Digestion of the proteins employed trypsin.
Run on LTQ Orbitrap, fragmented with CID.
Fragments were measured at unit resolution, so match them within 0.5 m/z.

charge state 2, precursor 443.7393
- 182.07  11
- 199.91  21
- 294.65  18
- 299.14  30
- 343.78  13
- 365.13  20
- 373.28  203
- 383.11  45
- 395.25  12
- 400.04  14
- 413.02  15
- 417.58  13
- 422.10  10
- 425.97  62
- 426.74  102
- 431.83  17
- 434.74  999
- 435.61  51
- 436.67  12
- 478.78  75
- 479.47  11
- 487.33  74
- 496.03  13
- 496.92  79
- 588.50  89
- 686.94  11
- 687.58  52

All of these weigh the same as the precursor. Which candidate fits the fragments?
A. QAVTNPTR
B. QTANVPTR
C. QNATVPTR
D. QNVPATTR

Choose A, QAVTNPTR. Tally of matched b and y ions: 9 for A, 1 for B, 1 for C and 0 for D.

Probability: 98%
Annotated peaks: 434.74 p-H2O 2+; 373.28 y3; 588.50 y5; 487.33 y4; 687.58 y6; 383.11 b4-NH3; 299.14 b3